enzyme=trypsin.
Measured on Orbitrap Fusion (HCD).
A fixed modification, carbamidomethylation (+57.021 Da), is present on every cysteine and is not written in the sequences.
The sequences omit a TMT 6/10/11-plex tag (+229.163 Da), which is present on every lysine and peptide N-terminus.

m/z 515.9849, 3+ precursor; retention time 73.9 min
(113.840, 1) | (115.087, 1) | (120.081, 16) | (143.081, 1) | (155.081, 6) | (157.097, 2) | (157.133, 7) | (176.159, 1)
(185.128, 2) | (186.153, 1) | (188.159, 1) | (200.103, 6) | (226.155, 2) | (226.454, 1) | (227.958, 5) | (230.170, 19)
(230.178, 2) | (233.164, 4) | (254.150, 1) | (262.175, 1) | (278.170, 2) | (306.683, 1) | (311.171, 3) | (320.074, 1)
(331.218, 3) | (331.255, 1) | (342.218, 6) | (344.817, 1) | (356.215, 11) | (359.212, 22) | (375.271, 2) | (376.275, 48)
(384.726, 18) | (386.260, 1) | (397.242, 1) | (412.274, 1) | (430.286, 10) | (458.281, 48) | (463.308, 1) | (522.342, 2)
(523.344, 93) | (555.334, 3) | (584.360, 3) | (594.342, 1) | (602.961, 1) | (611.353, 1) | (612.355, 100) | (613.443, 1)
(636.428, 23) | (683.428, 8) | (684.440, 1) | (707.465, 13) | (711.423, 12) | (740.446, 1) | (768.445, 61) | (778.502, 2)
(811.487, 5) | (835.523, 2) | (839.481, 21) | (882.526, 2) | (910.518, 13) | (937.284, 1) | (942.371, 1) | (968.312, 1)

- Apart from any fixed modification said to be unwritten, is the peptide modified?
  Modifications to report: none.

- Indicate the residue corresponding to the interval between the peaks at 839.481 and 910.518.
  Difference 71.037, in line with alanine (A) (residue mass 71.037).

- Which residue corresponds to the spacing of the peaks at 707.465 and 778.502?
  The gap equals 71.037 and corresponds to alanine (A), which has a residue mass of 71.037.

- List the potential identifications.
  - EVPGVGAALFK: very strong

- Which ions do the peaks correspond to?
  376.275 -> y1, 523.344 -> y2, 262.175 -> y2(2+), 636.428 -> y3, 707.465 -> y4, 778.502 -> y5, 835.523 -> y6, 359.212 -> b1, 458.281 -> b2, 555.334 -> b3, 612.355 -> b4, 711.423 -> b5, 768.445 -> b6, 839.481 -> b7, 910.518 -> b8, 594.342 -> b4-H2O, 331.218 -> a1, 430.286 -> a2, 584.360 -> a4, 683.428 -> a5, 740.446 -> a6, 811.487 -> a7, 882.526 -> a8, 115.087 -> internal AA-CO, 143.081 -> internal AA, 155.081 -> internal PG, 157.097 -> internal GV, 157.133 -> internal AL-CO, 185.128 -> internal AL, 200.103 -> internal GAA, 254.150 -> internal VPG, 311.171 -> internal PGVG, 120.081 -> imm F, 230.170 -> cleaved tag

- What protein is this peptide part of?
  Protein mesh (mesh, Q0KHY3), residues 1026 to 1036.

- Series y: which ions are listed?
  y1, y2, y3, y4, y5 and y6.

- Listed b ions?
  b1, b2, b3, b4, b5, b6, b7 and b8.

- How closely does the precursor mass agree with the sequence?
  Compared with the calculated m/z (515.9850), the error amounts to -0.2 ppm.